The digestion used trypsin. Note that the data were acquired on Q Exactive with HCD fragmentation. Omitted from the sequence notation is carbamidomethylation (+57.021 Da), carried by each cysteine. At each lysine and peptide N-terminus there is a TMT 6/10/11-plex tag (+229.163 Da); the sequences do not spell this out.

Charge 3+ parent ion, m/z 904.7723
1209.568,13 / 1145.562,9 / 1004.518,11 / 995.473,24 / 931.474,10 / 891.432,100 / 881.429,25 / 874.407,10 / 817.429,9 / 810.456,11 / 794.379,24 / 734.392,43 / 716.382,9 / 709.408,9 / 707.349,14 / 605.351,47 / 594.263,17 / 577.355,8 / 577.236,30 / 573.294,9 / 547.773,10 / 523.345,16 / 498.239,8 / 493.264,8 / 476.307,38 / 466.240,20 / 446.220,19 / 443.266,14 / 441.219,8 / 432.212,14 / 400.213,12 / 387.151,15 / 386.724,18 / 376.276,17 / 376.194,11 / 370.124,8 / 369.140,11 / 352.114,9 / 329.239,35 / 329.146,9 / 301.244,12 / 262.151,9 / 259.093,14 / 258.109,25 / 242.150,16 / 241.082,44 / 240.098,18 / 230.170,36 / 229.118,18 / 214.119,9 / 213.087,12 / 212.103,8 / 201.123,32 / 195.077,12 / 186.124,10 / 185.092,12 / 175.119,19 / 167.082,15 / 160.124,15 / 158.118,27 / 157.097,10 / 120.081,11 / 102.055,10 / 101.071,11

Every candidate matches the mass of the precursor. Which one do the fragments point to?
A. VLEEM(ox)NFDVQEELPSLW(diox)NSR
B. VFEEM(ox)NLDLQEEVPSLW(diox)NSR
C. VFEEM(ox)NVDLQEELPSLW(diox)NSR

C: VFEEM(ox)NVDLQEELPSLW(diox)NSR.

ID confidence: 90%
Peak assignments:
m/z 891.432: y7
m/z 605.351: b3
m/z 241.082: internal EE-H2O
m/z 734.392: b4
m/z 476.307: b2
m/z 230.170: tag ion
m/z 329.239: b1
m/z 201.123: internal SL
m/z 577.236: y4-NH3
m/z 258.109: internal QE
m/z 881.429: b5
m/z 794.379: y6
m/z 995.473: b6
m/z 446.220: y7++
m/z 175.119: y1
m/z 229.118: internal DL
m/z 240.098: internal QE-H2O
m/z 594.263: y4
m/z 242.150: internal LQ
m/z 387.151: internal QEE
m/z 167.082: internal PS-H2O
m/z 259.093: internal EE
m/z 707.349: y5
m/z 1209.568: b8
m/z 301.244: a1
m/z 185.092: internal PS
m/z 369.140: internal QEE-H2O
m/z 101.071: immonium Q
m/z 120.081: immonium F
m/z 376.194: y3
m/z 1004.518: y8
m/z 157.097: internal PS-CO
m/z 102.055: immonium E
m/z 186.124: internal NV-CO
m/z 874.407: y7-NH3
m/z 931.474: b6-CH4SO
m/z 817.429: b5-CH4SO
m/z 1145.562: b8-CH4SO
m/z 262.151: y2
m/z 214.119: internal NV
m/z 329.146: internal NVD
m/z 716.382: b4-H2O
m/z 577.355: a3